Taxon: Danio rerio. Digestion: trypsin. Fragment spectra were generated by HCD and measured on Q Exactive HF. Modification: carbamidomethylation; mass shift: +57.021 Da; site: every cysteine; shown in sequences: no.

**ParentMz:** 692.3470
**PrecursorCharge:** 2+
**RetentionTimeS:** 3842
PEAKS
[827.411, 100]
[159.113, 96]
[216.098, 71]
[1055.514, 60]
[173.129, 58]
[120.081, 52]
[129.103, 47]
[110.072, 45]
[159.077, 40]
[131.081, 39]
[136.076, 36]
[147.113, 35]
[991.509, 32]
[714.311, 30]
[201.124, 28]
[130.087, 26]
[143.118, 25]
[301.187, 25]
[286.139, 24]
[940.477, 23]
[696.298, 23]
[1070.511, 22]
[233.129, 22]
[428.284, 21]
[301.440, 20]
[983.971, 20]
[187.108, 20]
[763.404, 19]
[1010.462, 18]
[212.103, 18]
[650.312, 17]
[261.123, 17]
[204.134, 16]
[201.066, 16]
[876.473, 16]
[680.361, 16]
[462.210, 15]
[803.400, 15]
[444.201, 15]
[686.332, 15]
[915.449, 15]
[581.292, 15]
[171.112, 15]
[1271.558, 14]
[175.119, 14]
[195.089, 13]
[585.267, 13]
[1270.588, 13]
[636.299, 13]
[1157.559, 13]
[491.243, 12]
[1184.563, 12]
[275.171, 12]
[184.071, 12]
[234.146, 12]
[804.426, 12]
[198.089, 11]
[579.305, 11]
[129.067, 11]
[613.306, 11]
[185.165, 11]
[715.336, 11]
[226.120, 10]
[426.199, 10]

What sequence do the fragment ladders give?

The neutral mass of the precursor (m/z 692.3470, 2+) is 1382.679 Da.

Beginning at water plus a proton (19.018), read the y ions from the C-terminus:
y1 147.113: +128.095 = K
y2 275.171: +128.058 = Q
y4 585.267: +310.096 = a gap that fits M(+15.99) + Y (order open)
y5 714.311: +129.044 = E
y6 827.411: +113.100 = L/I
y7 940.477: +113.066 = L/I
y8 1055.514: +115.037 = D
What is left from the last y ion to MH+: 328.17 = an unresolved gap

Here is the b series, read from the N-terminus and starting from a proton (1.007):
b2 159.077: +158.070 = a gap that fits A + S, or G + T (order open)
b3 216.098: +57.021 = G
b5 444.201: +228.103 = a gap that fits D + L/I, or E + V, or M + P, or N + N (order open)

Joining the ladders at b 216.098 and y 1055.514: 113.08 = L/I

Together the steps give [gap 158.070]GLDLLE[gap 310.096]QK, with each open stretch written as its mass. L = Leu or Ile.

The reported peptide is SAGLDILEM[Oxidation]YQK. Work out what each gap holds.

Gap 158.070 -> SA (158.069)
Gap 310.096 -> M[Oxidation]Y (310.099)
Peptide mass: 1382.675 Da (calculated).

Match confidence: very high, 99%
Ions assigned:
- 827.411: y6
- 216.098: b3
- 1055.514: y8
- 129.103: y1-H2O
- 159.077: b2
- 131.081: a2
- 136.076: immonium Y
- 147.113: y1
- 991.509: y8-CH4SO
- 714.311: y5
- 130.087: y1-NH3
- 286.139: int. GLD
- 940.477: y7
- 696.298: y5-H2O
- 650.312: y5-CH4SO
- 444.201: b5
- 585.267: y4
- 275.171: y2
- 198.089: b3-H2O
- 613.306: y10 2+
- 426.199: b5-H2O